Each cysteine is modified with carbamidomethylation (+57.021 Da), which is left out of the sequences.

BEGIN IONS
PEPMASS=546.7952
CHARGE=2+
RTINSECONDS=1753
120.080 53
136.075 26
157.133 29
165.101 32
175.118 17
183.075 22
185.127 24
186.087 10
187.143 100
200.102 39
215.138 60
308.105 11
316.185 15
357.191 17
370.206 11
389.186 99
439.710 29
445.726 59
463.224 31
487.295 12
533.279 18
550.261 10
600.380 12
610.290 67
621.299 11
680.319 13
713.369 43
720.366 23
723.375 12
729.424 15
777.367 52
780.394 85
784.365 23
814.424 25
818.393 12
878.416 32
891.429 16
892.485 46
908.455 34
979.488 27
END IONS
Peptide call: IAQGIFSNSR (secure, 99%)
Molecular formula: C47H77N15O15; Calculated mass: 1091.5724 Da; Mass error: +3.2 ppm; Bonds covered: 7 of 9; Protein match: L-lactate dehydrogenase (ldh-1, Q27888); Taxon: Caenorhabditis elegans; Precursor neutral mass: 1091.576 Da; Order taken from the database: S7-S9
Fragment ions: imm F (120.080), a2 (157.133), y1 (175.118), b2 (185.127), b4 (370.206), y8-H2O^2 (445.726), y4 (463.224), y5 (610.290), y6 (723.375), y7 (780.394), y8-NH3 (891.429), y8 (908.455), y9 (979.488)

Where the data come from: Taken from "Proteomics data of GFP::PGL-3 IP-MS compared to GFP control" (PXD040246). The sample derives from Caenorhabditis elegans. Sample conditions: material: embryos; treatment: heat stress (26 °C); extract: GFP-Trap immunoprecipitation. The digest was prepared with trypsin. Instrument used: Orbitrap Exploris 480. Fragmentation used: HCD.